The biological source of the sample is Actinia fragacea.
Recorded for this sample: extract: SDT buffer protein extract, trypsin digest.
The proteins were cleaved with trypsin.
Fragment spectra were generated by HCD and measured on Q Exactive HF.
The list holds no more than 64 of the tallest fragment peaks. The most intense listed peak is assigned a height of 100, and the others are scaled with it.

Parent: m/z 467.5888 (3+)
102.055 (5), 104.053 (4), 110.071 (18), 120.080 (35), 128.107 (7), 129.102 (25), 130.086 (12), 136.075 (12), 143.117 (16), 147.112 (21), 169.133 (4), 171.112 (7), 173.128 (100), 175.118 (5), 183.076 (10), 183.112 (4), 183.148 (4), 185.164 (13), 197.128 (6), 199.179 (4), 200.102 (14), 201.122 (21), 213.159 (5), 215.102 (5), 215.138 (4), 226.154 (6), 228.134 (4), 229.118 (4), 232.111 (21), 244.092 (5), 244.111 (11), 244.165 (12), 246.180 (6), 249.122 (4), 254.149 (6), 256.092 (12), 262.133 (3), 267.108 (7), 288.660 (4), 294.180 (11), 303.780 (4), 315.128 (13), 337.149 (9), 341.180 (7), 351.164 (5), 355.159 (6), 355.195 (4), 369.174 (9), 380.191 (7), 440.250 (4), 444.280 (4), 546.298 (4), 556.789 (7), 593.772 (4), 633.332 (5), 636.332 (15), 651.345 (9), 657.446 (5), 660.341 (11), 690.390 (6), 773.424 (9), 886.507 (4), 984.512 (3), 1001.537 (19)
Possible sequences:
  SIAQDLLNHYVK, very strong
PTMs: none | Chemical formula: C63H101N17O19 | Theoretical neutral mass: 1399.7460 Da | Precursor error: -1.0 ppm | Bond coverage: 8 of 11 | Precursor neutral mass: 1399.745 Da
Peaks accounted for: immonium H 110.071; y1-H2O 129.102; y1-NH3 130.086; immonium Y 136.075; y1 147.112; a2 173.128; b2-H2O 183.112; int(AQ) 200.102; b2 201.122; int(LN) 228.134; int(DL) 229.118; int(QD) 244.092; a3 244.165; y2 246.180; b3-H2O 254.149; int(AQD) 315.128; y4 546.298; y9-NH3++ 556.789; y5 660.341; y6 773.424; y7 886.507; y8-NH3 984.512; y8 1001.537